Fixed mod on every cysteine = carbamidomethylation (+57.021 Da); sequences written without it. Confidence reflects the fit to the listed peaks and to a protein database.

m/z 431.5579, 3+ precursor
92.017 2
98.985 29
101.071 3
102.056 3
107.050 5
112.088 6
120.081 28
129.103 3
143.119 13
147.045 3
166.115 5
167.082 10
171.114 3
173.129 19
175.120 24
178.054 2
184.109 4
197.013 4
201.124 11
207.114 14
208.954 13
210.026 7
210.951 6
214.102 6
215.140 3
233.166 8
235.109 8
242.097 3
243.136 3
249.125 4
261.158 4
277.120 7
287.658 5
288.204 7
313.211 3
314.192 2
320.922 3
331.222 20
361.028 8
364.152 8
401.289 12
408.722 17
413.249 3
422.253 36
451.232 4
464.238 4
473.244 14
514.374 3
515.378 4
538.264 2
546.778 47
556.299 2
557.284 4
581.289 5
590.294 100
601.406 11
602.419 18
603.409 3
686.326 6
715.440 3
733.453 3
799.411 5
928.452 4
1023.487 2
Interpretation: ISFEIEQDRR (99%)
Mods: none
Formula: C55H89N17O19
Theoretical neutral mass: 1291.6521 Da
Precursor error: -0.1 ppm
Intensity explained: 61%
Backbone bonds with an ion: 7 of 9
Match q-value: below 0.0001
Assignments: imm. Q at 101.071 | imm. E at 102.056 | imm. R-NH3 at 112.088 | imm. F at 120.081 | y2++ at 166.115 | a2 at 173.129 | y1 at 175.120 | b2 at 201.124 | int(SF-CO) at 207.114 | int(EI-CO) at 215.140 | int(SF) at 235.109 | int(EI) at 243.136 | int(FE-CO) at 249.125 | int(FE) at 277.120 | y4++ at 287.658 | y2-H2O at 313.211 | y2-NH3 at 314.192 | y2 at 331.222 | int(SFE) at 364.152 | y6++ at 408.722 | y7-H2O++ at 464.238 | y7++ at 473.244 | y8-NH3++ at 538.264 | y8++ at 546.778 | y4-H2O at 556.299 | y4-NH3 at 557.284 | y9-H2O++ at 581.289 | y9++ at 590.294 | y5-NH3 at 686.326 | y6-NH3 at 799.411 | y7-NH3 at 928.452

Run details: Peptides were produced with trypsin as the protease. Instrument: Q Exactive.